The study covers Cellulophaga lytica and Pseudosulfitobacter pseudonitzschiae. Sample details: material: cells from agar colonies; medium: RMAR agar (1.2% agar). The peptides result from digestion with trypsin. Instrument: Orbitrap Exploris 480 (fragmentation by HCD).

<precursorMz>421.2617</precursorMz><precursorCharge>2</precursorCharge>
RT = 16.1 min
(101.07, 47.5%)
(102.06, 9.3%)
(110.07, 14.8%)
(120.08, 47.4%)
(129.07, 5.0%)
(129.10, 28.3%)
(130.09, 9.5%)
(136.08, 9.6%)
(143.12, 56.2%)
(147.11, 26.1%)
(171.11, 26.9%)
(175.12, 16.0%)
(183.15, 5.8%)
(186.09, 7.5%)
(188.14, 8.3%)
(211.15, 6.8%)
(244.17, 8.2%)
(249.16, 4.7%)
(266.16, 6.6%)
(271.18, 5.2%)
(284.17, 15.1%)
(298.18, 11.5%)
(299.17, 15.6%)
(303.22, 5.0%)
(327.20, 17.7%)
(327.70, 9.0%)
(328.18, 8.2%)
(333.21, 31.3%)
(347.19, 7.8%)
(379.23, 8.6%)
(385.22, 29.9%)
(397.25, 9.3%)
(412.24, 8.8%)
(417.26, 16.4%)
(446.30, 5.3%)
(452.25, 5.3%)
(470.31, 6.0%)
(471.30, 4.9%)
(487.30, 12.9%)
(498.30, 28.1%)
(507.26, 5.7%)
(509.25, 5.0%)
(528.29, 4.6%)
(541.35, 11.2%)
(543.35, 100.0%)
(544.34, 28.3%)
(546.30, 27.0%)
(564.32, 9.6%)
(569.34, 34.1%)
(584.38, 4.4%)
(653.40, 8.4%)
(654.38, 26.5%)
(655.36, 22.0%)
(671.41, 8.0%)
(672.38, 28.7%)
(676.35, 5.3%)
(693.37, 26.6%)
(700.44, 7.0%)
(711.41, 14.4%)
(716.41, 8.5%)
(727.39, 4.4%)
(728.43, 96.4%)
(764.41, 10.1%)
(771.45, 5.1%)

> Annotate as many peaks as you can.
ion	m/z
y1 +K	147.11
y3 +SV	333.21
y4 +I	446.30
y5 +P	543.35
y6 +Q	671.41
y7 +G	728.43
b2 +IG	171.11
b3 +Q	299.17
y1-H2O	129.10
y1-NH3	130.09
y6-H2O	653.40
y6-NH3	654.38
y6-H2O²⁺	327.20
y6-NH3²⁺	327.70
y7-NH3	711.41
a2	143.12
a3	271.18
internal PI-CO	183.15
internal GQ	186.09
internal PI	211.15
internal PIS	298.18
imm(Q)	101.07

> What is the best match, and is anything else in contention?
{"IGQPISVK": "confident"}
Likely also present: RVELAFENKR (3+), giving y1 175.12, y2 303.22, b3 385.22, y3 417.26, b4 498.30, y4 546.30, b5 569.34, y5 693.37, b6 716.41, y6 764.41